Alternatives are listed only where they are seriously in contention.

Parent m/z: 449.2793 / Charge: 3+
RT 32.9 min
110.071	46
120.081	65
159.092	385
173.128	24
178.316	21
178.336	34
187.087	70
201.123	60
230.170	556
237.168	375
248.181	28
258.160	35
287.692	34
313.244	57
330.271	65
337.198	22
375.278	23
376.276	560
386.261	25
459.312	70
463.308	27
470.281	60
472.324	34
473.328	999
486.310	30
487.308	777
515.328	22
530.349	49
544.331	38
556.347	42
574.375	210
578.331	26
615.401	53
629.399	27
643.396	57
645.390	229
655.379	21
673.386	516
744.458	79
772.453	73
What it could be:
1. K[TMT6plex]EWVTPK[TMT6plex], probability 0.55
2. something else, probability 0.45
Precursor neutral mass: 1344.816 Da
Explained peaks: 376.276 -> y1, 473.328 -> y2, 237.168 -> y2^2, 574.375 -> y3, 287.692 -> y3^2, 487.308 -> b2, 673.386 -> b3, 337.198 -> b3^2, 772.453 -> b4, 470.281 -> b2-NH3, 655.379 -> b3-H2O, 330.271 -> a1, 459.312 -> a2, 645.390 -> a3, 744.458 -> a4, 173.128 -> int. VT-CO, 201.123 -> int. VT, 159.092 -> imm W, 230.170 -> cleaved tag

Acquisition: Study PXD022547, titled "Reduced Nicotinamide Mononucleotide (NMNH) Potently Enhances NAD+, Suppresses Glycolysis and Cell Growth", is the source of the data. The sample material stems from Homo sapiens. Recorded for this sample: material: cultured cells. Enzyme used for proteolysis: trypsin. The instrument in this experiment was Orbitrap Fusion Lumos; ions were fragmented by HCD.